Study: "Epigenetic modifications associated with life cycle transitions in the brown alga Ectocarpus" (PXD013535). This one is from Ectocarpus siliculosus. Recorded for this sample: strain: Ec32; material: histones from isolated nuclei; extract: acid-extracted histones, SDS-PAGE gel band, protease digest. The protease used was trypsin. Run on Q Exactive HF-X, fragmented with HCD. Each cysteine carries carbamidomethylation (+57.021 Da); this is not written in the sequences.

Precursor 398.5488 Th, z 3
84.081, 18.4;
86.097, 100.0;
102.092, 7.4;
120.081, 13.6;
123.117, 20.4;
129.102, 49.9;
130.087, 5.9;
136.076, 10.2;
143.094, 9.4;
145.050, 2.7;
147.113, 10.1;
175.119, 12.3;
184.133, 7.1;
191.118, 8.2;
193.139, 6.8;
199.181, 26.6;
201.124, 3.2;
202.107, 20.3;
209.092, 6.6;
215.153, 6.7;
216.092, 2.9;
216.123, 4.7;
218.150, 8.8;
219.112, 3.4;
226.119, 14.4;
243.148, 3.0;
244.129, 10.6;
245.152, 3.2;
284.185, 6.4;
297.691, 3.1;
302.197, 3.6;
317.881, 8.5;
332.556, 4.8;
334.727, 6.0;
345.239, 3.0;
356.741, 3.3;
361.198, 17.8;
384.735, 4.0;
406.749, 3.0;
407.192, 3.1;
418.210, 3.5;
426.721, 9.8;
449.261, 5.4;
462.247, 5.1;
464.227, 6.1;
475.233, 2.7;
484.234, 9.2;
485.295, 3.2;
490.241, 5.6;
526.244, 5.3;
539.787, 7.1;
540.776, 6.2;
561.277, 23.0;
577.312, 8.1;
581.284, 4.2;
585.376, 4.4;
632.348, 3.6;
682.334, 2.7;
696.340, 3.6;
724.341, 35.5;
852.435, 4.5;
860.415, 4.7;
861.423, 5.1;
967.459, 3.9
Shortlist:
* LIDKYAEWR | very high
Mods: none | Molecular formula: C56H84N14O15 | Calculated monoisotopic mass: 1192.6241 Da | Error: +0.4 ppm | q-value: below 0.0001 | Protein's organism: Ectocarpus siliculosus | Observed mass: 1192.625 Da | Order not fixed by the main ion series: none
Fragment ions: 84.081 imm. K-17, 86.097 imm. L/I, 136.076 imm. Y, 175.119 y1, 199.181 a2, 244.129 internal DK, 361.198 y2, 407.192 internal DKY, 418.210 y6-17(2+), 426.721 y6(2+), 475.233 y7-18(2+), 484.234 y7(2+), 490.241 y3, 540.776 y8(2+), 561.277 y4, 724.341 y5, 852.435 y6, 967.459 y7